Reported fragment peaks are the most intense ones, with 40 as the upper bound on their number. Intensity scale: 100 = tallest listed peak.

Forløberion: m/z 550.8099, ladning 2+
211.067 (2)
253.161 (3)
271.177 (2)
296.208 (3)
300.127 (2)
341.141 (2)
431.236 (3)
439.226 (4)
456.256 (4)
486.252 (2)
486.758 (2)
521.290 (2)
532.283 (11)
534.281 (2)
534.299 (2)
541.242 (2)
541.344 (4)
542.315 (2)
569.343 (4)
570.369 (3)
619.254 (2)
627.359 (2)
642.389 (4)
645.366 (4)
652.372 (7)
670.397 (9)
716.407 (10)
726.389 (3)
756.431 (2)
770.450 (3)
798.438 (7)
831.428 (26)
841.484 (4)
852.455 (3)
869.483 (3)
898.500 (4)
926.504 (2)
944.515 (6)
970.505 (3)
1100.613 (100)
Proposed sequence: LRDALTQAGR (near certain)
Modified residues: none; Chemical formula: C45H81N17O15; Calculated mass: 1099.6098 Da; Intensity explained: 74%; Bond coverage: 7 of 9; Protein match: Heme-binding protein soul2 (soul2, A0A674ADE2); Protein positions: 165-174; Neutral mass: 1099.605 Da; Stretches of unproven order: L1-R2, Q7-A8
Marked peaks:
1100.613: precursor
831.428: y8
532.283: y5
716.407: y7
652.372: b6-H2O
841.484: a8
456.256: b4
569.343: b5
541.344: a5
439.226: b4-NH3
645.366: y6
431.236: y4
869.483: b8
970.505: y9-NH3
852.455: b8-NH3
926.504: b9
627.359: y6-H2O

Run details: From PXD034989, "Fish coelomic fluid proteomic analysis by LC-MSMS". Proteins were subjected to digestion with trypsin. MS/MS acquired on timsTOF Pro.